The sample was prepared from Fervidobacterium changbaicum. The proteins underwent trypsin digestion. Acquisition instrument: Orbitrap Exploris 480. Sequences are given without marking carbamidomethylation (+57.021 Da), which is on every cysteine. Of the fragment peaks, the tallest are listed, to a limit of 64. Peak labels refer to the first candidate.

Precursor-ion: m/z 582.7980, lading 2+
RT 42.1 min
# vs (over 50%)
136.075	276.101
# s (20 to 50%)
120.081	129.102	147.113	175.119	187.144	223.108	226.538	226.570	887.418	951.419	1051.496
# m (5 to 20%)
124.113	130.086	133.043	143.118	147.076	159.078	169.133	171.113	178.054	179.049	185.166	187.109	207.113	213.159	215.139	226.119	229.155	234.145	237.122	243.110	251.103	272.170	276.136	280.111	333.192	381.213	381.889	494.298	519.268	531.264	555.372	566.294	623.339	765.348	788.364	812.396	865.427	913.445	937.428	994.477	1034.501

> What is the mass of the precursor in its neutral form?
(m/z − 1.00728) × 2 = 1163.581 Da.

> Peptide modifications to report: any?
No.

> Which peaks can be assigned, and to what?
147.113 -> y1 +K, 234.145 -> y2 +S, 381.213 -> y3 +F, 494.298 -> y4 +I, 623.339 -> y5 +E, 994.477 -> y8 +ENQ, 1051.496 -> y9 +G, 171.113 -> b2 +IG, 129.102 -> y1-H2O, 130.086 -> y1-NH3, 913.445 -> b8-H2O, 143.118 -> a2, 120.081 -> imm F

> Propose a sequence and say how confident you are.
IGENQEIFSK
Confidence: 99%
Not ruled out: n/a

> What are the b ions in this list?
b2.